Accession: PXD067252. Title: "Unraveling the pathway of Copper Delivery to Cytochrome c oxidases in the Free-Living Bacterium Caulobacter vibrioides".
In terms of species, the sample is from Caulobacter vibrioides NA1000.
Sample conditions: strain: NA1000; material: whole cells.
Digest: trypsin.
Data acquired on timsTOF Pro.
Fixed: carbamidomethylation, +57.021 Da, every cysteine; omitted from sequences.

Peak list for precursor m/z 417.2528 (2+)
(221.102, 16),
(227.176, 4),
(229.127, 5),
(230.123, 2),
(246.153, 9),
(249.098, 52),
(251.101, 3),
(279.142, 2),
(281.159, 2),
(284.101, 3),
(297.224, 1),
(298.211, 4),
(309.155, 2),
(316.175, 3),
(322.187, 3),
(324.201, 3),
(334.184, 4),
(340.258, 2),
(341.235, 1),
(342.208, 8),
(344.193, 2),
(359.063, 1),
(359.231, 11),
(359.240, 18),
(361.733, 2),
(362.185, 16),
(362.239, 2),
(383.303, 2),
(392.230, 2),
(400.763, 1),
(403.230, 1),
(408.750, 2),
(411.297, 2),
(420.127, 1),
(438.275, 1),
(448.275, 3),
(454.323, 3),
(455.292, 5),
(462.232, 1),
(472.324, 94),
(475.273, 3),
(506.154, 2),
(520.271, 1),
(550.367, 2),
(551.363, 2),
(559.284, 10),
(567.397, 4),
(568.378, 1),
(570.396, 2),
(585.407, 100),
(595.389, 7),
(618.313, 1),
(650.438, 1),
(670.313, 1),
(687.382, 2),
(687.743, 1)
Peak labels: 246.15 y2 +AR, 359.24 y3 +L, 472.32 y4 +L, 585.41 y5 +I, 361.73 y6++ +H, 249.10 b2 +[Glu->pyro-Glu]-EH, 362.19 b3 +I, 475.27 b4 +L, 229.13 y2-NH3, 342.21 y3-NH3, 455.29 y4-NH3, 568.38 y5-NH3, 221.10 a2, 334.18 a3, 227.18 IL internal, 298.21 LLA internal, 340.26 ILL internal, 411.30 ILLA internal
Suggested sequence: [Glu->pyro-Glu]-EHILLAR
Chance of being right: 0.90
Calculated monoisotopic mass: 832.4919 Da | Precursor mass error: -1.0 ppm | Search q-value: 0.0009 | Taxon: Caulobacter vibrioides